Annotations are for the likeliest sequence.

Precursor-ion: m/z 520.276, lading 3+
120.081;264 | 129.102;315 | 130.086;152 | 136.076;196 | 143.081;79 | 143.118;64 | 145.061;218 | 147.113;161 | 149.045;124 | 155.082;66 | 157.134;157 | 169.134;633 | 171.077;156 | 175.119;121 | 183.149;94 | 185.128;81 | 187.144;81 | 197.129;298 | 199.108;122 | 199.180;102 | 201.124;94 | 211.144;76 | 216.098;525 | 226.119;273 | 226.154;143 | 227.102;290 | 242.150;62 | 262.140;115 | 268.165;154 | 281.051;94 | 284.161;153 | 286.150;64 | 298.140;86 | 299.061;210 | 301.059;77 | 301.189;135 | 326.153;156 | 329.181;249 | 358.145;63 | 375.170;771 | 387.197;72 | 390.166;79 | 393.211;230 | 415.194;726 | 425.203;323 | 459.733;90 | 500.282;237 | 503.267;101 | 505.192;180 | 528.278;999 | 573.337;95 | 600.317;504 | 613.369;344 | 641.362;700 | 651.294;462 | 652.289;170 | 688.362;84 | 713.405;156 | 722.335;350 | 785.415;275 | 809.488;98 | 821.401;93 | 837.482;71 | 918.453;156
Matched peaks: 147.113 -> y1 +K, 262.140 -> y2 +D, 425.203 -> y3 +Y, 651.294 -> y5 +PE, 326.153 -> y5^2, 722.335 -> y6 +A, 821.401 -> y7 +V, 918.453 -> y8 +P, 459.733 -> y8^2, 286.150 -> b2 +RE, 415.194 -> b3 +E, 528.278 -> b4 +I, 641.362 -> b5 +I, 837.482 -> b7 +PV, 129.102 -> y1-H2O, 130.086 -> y1-NH3, 387.197 -> a3, 500.282 -> a4, 613.369 -> a5, 809.488 -> a7, 268.165 -> int. PVA, 298.140 -> int. APE, 390.166 -> int. PEY, 505.192 -> int. PEYD, 136.076 -> immonium Y
Candidate: REEIIPVAPEYDK [confident]
Modifications: none
Formula: C70H111N17O23
Theoretical neutral mass: 1557.8039 Da
Share of listed intensity explained: 46%
Bond coverage: 10 of 12
Protein: Medium-chain specific acyl-CoA dehydrogenase, mitochondrial (Acadm, P45952)
Residues: 57-69
Organism: Mus musculus
Cleavage: one end was not made by the enzyme
Order taken from the database: R1-E2, P9-E10

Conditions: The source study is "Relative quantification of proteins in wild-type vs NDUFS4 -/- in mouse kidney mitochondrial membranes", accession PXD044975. Sample organism: Mus musculus. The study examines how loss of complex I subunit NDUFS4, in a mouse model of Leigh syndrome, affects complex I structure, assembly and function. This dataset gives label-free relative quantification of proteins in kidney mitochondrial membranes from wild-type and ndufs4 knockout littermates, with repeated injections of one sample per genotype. Peptides were generated by digestion with trypsin. Acquisition details: instrument Q Exactive HF, fragmentation HCD.